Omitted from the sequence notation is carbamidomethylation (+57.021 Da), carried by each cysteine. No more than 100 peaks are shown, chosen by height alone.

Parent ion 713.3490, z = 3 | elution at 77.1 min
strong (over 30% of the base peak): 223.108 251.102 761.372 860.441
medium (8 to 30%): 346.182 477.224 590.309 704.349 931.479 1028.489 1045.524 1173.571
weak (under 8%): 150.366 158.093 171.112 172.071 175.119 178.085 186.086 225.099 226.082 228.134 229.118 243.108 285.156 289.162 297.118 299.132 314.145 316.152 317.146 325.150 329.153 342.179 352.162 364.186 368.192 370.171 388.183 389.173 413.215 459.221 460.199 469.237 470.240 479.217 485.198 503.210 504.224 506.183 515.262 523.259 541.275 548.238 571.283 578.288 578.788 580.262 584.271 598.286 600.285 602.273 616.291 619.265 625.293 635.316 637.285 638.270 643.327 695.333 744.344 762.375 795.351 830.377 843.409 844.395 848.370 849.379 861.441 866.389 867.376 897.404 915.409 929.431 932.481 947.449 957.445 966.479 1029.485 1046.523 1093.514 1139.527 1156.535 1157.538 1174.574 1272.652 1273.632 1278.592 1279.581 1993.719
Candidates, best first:
- SYIDSATGAVQNAVGNIMGNR, almost certain
Modified residues: none | Elemental formula: C88H144N28O32S | Calculated mass: 2137.0222 Da | Share of listed intensity explained: 86% | Bonds covered: 17 of 20 | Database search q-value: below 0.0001 | Taxon: Sordaria macrospora | Observed mass: 2137.025 Da | Order not fixed by the main ion series: S1-Y2, S5-A6, T7-G8
Identified fragments: 175.119 is y1, 289.162 is y2, 346.182 is y3, 477.224 is y4, 590.309 is y5, 704.349 is y6, 761.372 is y7, 860.441 is y8, 931.479 is y9, 1045.524 is y10, 523.259 is y10^2+, 1173.571 is y11, 1272.652 is y12, 251.102 is b2, 364.186 is b3, 479.217 is b4, 637.285 is b6, 795.351 is b8, 866.389 is b9, 1093.514 is b11, 1278.592 is b13, 158.093 is y1-NH3, 329.153 is y3-NH3, 460.199 is y4-NH3, 744.344 is y7-NH3, 843.409 is y8-NH3, 1028.489 is y10-NH3, 578.788 is y11-NH3^2+, 548.238 is b5-H2O, 619.265 is b6-H2O, 848.370 is b9-H2O, 947.449 is b10-H2O, 223.108 is a2, 171.112 is internal AV, 172.071 is internal GN, 186.086 is internal NA, 228.134 is internal VQ, 229.118 is internal ID, 243.108 is internal QN, 285.156 is internal NAV, 314.145 is internal QNA, 316.152 is internal IDS, 317.146 is internal SATG, 342.179 is internal VQN, 413.215 is internal AVQN, 762.375 is y7 isotope, 849.379 is b9-H2O isotope, 861.441 is y8 isotope, 932.481 is y9 isotope, 1029.485 is y10-NH3 isotope, 1046.523 is y10 isotope, 1174.574 is y11 isotope

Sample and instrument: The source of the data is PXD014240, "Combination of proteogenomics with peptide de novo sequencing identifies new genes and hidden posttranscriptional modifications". Biological source: Sordaria macrospora. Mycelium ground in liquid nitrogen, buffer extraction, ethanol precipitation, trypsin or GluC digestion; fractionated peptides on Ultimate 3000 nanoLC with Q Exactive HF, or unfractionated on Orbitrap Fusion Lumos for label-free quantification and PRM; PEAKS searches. Recorded for this sample: strain: R19027 (wild type); genotype: wild type; genome: PRJNA391581; material: mycelium; time: 7 days; medium: BMM liquid medium; method: trypsin digestion, pH 8. Proteins were subjected to digestion with trypsin.